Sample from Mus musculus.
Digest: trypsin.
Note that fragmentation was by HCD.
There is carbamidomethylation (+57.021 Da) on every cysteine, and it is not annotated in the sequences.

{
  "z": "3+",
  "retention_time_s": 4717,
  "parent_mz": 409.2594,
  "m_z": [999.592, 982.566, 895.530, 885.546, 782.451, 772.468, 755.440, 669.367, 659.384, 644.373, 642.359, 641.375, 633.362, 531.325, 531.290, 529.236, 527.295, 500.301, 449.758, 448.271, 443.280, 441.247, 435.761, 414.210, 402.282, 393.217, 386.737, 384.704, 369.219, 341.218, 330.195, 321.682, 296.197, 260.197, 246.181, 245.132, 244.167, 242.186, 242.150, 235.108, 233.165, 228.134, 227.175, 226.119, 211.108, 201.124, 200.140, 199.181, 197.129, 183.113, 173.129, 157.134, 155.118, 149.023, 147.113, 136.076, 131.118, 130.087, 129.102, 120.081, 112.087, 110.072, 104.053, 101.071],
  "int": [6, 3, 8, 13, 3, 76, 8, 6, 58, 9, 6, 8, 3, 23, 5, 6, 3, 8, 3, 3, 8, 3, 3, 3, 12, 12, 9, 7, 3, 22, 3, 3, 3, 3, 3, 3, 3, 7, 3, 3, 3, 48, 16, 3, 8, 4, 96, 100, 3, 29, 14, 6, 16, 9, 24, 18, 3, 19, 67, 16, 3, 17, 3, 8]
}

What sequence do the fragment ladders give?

Since the precursor at m/z 409.2594 has charge 3+, its neutral mass is 1224.756 Da.

y ions, from the C-terminus, starting at water plus a proton (19.018):
y1 147.113: +128.095 = K
y2 246.181: +99.068 = V
y3 402.282: +156.101 = R
y4 531.325: +129.043 = E
y5 659.384: +128.059 = Q
y6 772.468: +113.084 = L/I
y7 885.546: +113.078 = L/I
y8 999.592: +114.046 = N
From the last y ion up to MH+: 226.17 = tentatively L/I + L/I

b series | from N-terminus | start H+ (1.007):
b2 227.175: +226.168 = tentatively L/I + L/I
b3 341.218: +114.043 = N

So far the sequence reads [226.168]NLLQERVK, with masses in place of the unread parts. Leu and Ile weigh the same, so both are written L.

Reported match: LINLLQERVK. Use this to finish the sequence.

- LI: calculated 226.168, observed 226.168
Total: 1224.755 Da calculated, 1224.756 Da from the precursor.

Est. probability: 99%
Ion assignments: 101.071: immonium Q, 112.087: immonium R-NH3, 129.102: y1-H2O, 130.087: y1-NH3, 147.113: y1, 199.181: a2, 200.140: internal IN-CO, 227.175: b2, 228.134: internal IN, 242.150: internal LQ, 246.181: y2, 321.682: y5-NH3++, 330.195: y5++, 341.218: b3, 386.737: y6++, 402.282: y3, 414.210: internal QER, 443.280: y7++, 500.301: y8++, 527.295: internal LQER, 531.325: y4, 641.375: y5-H2O, 642.359: y5-NH3, 659.384: y5, 755.440: y6-NH3, 772.468: y6, 885.546: y7, 982.566: y8-NH3, 999.592: y8